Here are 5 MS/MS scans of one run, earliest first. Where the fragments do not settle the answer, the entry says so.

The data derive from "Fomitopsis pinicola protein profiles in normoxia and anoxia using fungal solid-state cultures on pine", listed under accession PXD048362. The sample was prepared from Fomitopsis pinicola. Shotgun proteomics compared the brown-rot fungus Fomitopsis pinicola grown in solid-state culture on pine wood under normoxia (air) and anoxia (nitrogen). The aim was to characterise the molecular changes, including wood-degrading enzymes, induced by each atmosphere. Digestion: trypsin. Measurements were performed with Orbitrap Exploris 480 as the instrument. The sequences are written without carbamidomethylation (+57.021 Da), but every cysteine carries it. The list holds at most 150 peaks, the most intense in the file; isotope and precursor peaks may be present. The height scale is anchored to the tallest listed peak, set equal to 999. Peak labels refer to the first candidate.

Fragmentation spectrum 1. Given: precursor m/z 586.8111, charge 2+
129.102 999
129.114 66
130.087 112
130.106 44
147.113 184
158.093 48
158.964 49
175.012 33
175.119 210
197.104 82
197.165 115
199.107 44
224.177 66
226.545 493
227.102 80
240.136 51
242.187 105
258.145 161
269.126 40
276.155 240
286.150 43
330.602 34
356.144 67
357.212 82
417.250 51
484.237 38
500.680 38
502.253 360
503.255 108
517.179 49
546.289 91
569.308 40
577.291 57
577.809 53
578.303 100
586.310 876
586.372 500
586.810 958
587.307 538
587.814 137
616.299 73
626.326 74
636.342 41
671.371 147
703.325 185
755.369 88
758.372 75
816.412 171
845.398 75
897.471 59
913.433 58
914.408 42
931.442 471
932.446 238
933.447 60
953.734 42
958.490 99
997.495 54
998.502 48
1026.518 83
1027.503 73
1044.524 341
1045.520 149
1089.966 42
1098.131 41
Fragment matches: -
Peptide call: none found

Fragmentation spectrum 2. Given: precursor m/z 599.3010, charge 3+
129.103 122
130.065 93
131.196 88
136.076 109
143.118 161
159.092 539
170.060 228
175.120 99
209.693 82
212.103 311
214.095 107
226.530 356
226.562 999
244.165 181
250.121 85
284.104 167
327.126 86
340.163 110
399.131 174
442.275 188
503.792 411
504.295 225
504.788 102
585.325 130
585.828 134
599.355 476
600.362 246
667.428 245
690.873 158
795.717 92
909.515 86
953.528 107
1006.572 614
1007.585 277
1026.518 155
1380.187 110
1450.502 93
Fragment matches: imm. Y 136.076 | imm. W 159.092 | y1 175.120 | PN internal 212.103 | b2-NH3 284.104 | PGNA internal 340.163 | b3-NH3 399.131 | y4 442.275 | y10^2 503.792 | y10^2+i 504.295 | y11^2 585.325 | y11^2+i 585.828 | y6 667.428 | y13^2 690.873 | y9 909.515 | y10 1006.572
Peptide call: WNDPNYPGNAPKPAVR, probability 0.90
PTMs: none; Backbone bonds with an ion: 7 of 15

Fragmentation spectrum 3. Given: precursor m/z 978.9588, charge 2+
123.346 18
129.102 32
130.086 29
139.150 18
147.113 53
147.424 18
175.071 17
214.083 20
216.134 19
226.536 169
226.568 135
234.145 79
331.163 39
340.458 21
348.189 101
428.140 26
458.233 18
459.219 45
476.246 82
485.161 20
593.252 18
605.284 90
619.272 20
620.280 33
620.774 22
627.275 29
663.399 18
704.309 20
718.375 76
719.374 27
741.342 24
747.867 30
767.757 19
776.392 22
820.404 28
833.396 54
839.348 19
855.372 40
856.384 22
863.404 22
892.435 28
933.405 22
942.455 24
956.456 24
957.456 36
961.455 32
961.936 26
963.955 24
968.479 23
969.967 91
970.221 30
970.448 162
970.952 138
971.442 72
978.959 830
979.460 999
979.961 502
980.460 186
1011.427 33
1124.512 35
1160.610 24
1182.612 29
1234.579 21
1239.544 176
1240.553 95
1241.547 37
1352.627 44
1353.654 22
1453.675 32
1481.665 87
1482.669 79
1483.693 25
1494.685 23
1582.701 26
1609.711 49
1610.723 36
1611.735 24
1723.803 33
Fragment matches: y1-H2O 129.102 | y1-NH3 130.086 | y1 147.113 | b2 175.071 | b3-H2O 214.083 | y2-H2O 216.134 | y2 234.145 | y3-NH3 331.163 | y3 348.189 | y4-H2O 458.233 | y4-NH3 459.219 | y4 476.246 | y5 605.284 | y6 718.375 | y6+i 719.374 | y14^2 747.867 | y15^2 776.392 | y7 855.372 | y17^2 863.404 | y8 968.479 | precursor-H2O^2 969.967 | precursor-NH3^2 970.448 | precursor-NH3^2+i 970.952 | precursor^2 978.959 | precursor^2+i 979.460 | precursor^2+2i 979.961 | precursor^2+3i 980.460 | y10 1182.612 | b14 1239.544 | b14+i 1240.553 | b14+2i 1241.547 | b15 1352.627 | a16 1453.675 | b16 1481.665 | b16+i 1482.669 | b17 1609.711 | b17+i 1610.723 | b17+2i 1611.735 | b18 1723.803
Peptide call: SSGSSGPSGATIIDIEQNSK, carrying a sodium ion in place of a proton (+21.982 Da) at an undetermined site, probability 0.90

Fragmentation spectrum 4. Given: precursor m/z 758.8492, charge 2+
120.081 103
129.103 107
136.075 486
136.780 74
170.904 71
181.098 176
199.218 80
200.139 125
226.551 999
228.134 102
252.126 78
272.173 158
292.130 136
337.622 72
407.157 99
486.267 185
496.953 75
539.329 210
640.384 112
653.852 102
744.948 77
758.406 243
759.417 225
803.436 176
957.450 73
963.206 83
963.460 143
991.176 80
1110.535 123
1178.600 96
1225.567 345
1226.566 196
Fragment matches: imm. F 120.081 | imm. Y 136.075 | y2 272.173 | b2 292.130 | b3 407.157 | y6 640.384 | y7 803.436 | y8 963.460 | y9 1110.535 | y10 1225.567 | y10+i 1226.566
Peptide call: YQN[Deamidated]FCYSPAIPR, probability 0.90
PTMs: deamidation on N3; Backbone bonds with an ion: 6 of 11

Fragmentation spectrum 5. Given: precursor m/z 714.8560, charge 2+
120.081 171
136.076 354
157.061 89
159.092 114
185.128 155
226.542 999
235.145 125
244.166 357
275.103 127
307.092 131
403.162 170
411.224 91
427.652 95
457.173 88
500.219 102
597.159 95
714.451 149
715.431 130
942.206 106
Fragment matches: b2 185.128 | y2 244.166
Peptide call: AIENTPTADGDVPK as its M+1 isotope, probability 0.60